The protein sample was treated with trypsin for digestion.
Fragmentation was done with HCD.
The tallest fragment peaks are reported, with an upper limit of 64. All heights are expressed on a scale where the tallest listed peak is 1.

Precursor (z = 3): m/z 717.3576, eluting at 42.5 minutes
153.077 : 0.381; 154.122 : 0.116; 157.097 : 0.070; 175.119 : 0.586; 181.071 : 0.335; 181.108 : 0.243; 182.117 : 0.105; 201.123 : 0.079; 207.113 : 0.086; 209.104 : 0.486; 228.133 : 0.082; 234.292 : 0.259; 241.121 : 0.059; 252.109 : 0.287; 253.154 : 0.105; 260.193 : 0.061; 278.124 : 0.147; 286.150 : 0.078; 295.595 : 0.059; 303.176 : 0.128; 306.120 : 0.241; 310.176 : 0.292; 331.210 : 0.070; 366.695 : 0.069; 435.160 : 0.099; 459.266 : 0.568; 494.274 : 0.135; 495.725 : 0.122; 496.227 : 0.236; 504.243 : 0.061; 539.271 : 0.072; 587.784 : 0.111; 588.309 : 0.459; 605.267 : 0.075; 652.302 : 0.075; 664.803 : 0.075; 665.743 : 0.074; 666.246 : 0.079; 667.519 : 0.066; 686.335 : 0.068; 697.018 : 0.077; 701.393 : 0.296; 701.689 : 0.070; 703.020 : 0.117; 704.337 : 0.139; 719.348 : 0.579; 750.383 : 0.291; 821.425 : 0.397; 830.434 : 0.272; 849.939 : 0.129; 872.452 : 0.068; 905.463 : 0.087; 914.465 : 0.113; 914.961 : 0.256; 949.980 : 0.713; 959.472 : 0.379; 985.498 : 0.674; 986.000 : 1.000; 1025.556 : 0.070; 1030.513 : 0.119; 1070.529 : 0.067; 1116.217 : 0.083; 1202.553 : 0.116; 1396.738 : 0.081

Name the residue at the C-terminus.
R (arginine).

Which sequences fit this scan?
[+43.0058]-HAAEVARDNLAEELEGVAGR - high

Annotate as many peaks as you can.
a1 at 153.08, GV internal at 157.10, y1 at 175.12, b1 at 181.07, NL internal at 228.13, b2 at 252.11, y3-NH3 at 286.15, y3 at 303.18, y5 at 459.27, b9-NH3++ at 495.73, b11-NH3++ at 587.78, y6 at 588.31, b12-NH3++ at 652.30, y7 at 701.39, y8 at 830.43, y16++ at 849.94, y17-H2O++ at 905.46, y17++ at 914.47, y18++ at 949.98, y9 at 959.47, y19++ at 985.50, y19++ iso1 at 986.00, y10 at 1030.51

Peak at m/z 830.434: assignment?
Ion: y8. m/z: 830.434. Corresponds to the last 8 residues (ELEGVAGR), charge 1+.